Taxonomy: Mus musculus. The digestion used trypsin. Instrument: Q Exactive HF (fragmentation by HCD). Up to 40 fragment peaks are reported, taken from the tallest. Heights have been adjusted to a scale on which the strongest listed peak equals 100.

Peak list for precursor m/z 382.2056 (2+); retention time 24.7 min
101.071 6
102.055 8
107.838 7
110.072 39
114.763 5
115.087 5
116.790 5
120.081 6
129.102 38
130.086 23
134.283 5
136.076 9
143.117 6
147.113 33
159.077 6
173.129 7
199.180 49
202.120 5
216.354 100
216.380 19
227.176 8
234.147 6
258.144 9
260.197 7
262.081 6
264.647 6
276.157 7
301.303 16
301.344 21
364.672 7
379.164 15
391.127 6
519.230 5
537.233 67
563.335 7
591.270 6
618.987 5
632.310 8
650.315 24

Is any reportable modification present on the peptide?
No, none.

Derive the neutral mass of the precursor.
Neutral mass: 762.397 Da; formula: (m/z − 1.00728) × 2.

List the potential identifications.
ILSACEK
P(correct): 99%

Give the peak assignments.
537.233  y5
199.180  a2
129.102  y1-H2O
147.113  y1
650.315  y6
130.086  y1-NH3
379.164  y3
258.144  y2-H2O
632.310  y6-H2O
227.176  b2
102.055  E immonium
276.157  y2
159.077  internal SA
391.127  internal SACE

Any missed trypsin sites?
It has none.

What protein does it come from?
Coatomer subunit alpha (Copa, Q8CIE6), residues 1144 to 1150.

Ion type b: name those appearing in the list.
b2.